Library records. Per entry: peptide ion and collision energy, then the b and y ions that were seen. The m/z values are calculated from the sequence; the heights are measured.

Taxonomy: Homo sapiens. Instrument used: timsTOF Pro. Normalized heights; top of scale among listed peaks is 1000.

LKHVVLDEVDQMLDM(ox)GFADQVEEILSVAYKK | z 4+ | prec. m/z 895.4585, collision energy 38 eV
275.208: 394 y2
438.271: 817 y3
509.308: 715 y4
574.819: 643 b10^2+
577.382: 489 b5
590.335: 423 y10^2+
638.848: 584 b11^2+
639.869: 869 y11^2+
695.409: 628 y6
704.369: 679 b12^2+
760.911: 555 b13^2+
761.412: 555 y13^2+
796.930: 460 y14^2+
805.493: 292 b7
808.493: 540 y7
818.424: 730 b14^2+
870.464: 628 y15^2+
891.942: 387 b15^2+
898.975: 182 y16^2+
921.577: 358 y8
934.536: 496 b8
972.493: 460 y17^2+
993.987: 664 b17^2+
1029.505: 803 b18^2+
1030.006: 621 y18^2+
1033.604: 569 b9
1086.548: 131 y19^2+
1087.019: 1000 b19^2+
1148.631: 292 b10
1151.048: 628 b20^2+
1152.068: 336 y20^2+
1200.582: 350 b21^2+
1216.098: 533 y21^2+
1265.104: 482 b22^2+
1276.690: 263 b11

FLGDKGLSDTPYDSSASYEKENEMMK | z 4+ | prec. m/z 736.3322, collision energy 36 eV
278.153: 838 y2
409.194: 657 y3
409.724: 733 b8^2+
455.212: 771 y7^2+
467.237: 876 b9^2+
561.303: 581 b5
618.325: 1000 b6
652.279: 647 y5
723.816: 791 y12^2+
781.322: 609 y6
824.845: 886 y14^2+
906.377: 686 y15^2+
933.468: 238 b9
954.903: 752 y16^2+

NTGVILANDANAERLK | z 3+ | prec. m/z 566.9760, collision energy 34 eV
416.298: 800 y3
545.341: 491 y4
551.286: 782 y10^2+
607.828: 873 y11^2+
616.378: 218 y5
664.370: 500 y12^2+
730.421: 327 y6
801.458: 345 y7
916.485: 255 y8
1030.528: 527 y9
1083.543: 291 b11
1101.565: 1000 y10
1214.649: 873 y11

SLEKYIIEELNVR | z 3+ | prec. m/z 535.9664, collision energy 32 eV
388.230: 535 y3
501.314: 825 y4
621.324: 395 b5
630.357: 719 y5
734.408: 798 b6
759.400: 921 y6
872.484: 1000 y7
976.535: 623 b8
985.568: 631 y8

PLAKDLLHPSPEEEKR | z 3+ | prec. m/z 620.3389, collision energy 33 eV
394.201: 550 y6^2+
437.717: 322 y7^2+
444.769: 1000 b8^2+
486.243: 258 y8^2+
554.773: 194 y9^2+
561.299: 104 y4
638.387: 189 b6
667.857: 122 y11^2+
714.380: 170 b13^2+
725.370: 295 y12^2+
751.471: 170 b7
778.901: 96 b14^2+
787.394: 223 y6
789.418: 295 y13^2+
824.936: 247 y14^2+
874.427: 69 y7
881.478: 330 y15^2+
888.530: 85 b8
971.479: 292 y8
1108.538: 27 y9
1221.622: 170 y10

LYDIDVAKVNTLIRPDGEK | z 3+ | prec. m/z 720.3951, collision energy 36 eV
277.155: 1000 b2
333.177: 302 y3
392.182: 993 b3
545.257: 360 y5
571.812: 489 y10^2+
620.293: 324 b5
621.346: 640 y11^2+
701.358: 561 y6
720.912: 583 y13^2+
770.446: 561 y14^2+
814.442: 583 y7
827.960: 432 y15^2+
884.502: 511 y16^2+
927.526: 482 y8
942.015: 547 y17^2+
942.515: 935 b17^2+
1007.036: 446 b18^2+
1023.547: 460 y18^2+
1142.616: 604 y10
1241.685: 151 y11
1369.780: 259 y12

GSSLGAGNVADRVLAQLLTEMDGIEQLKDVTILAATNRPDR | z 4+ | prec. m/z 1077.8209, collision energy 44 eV
473.235: 712 b6
649.347: 888 b14^2+
748.894: 768 b16^2+
805.436: 600 b17^2+
861.979: 1000 b18^2+
900.465: 760 y8
1055.584: 784 y19^2+
1113.098: 688 y20^2+
1128.568: 480 b23^2+
1178.618: 624 y21^2+
1184.602: 448 b13
1293.663: 768 y23^2+
1406.747: 584 y25^2+

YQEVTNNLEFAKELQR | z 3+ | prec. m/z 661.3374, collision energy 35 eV
292.129: 760 b2
416.262: 744 y3
510.777: 909 y8^2+
520.240: 339 b4
545.304: 430 y4
673.399: 669 y5
731.886: 851 y12^2+
744.436: 942 y6
845.942: 1000 y14^2+
849.374: 322 b7
1020.547: 388 y8